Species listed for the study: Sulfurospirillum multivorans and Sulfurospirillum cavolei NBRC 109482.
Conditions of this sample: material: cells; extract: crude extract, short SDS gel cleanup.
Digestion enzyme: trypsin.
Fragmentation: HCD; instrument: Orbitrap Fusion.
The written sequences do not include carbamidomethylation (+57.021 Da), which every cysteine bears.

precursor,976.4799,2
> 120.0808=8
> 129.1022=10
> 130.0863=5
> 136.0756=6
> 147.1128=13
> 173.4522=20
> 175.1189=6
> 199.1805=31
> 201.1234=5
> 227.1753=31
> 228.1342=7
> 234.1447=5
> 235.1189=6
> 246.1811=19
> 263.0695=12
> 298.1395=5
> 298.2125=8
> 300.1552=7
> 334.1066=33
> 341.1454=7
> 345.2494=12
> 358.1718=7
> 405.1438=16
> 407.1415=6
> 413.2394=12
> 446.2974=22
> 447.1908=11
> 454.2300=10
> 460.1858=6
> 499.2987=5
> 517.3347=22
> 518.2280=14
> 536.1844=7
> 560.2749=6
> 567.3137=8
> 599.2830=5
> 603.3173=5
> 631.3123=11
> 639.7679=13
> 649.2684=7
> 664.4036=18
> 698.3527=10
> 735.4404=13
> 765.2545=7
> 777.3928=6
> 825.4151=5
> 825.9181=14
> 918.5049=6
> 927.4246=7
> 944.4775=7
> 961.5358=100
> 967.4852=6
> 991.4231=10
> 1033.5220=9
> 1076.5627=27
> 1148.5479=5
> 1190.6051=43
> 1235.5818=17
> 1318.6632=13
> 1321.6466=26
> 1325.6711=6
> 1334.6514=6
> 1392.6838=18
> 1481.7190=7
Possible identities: {"ILADM[Oxidation]AMNDPEAFATVVK": 0.99}
Mass error: +1.1 ppm
Bonds covered: 15 of 17
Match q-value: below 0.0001
Protein match: Large ribosomal subunit protein bL20 (rplT, A0AA86AIR4)
Taxon: Sulfurospirillum multivorans
Interpreted peaks: 120.0808: immonium F; 129.1022: y1-H2O; 130.0863: y1-NH3; 147.1128: y1; 199.1805: a2; 201.1234: internal-TV; 227.1753: b2; 246.1811: y2; 263.0695: internal-DM[Oxidation]; 298.1395: internal-PEA; 298.2125: b3; 300.1552: internal-LAD; 334.1066: internal-ADM[Oxidation]; 345.2494: y3; 405.1438: internal-ADM[Oxidation]A; 413.2394: b4; 446.2974: y4; 447.1908: internal-LADM[Oxidation]; 517.3347: y5; 560.2749: b5; 567.3137: b6-CH4SO; 603.3173: a6; 631.3123: b6; 664.4036: y6; 698.3527: b7-CH4SO; 735.4404: y7; 927.4246: b9-CH4SO; 944.4775: prec-CH4SO 2+; 961.5358: y9; 991.4231: b9; 1076.5627: y10; 1190.6051: y11; 1321.6466: y12; 1392.6838: y13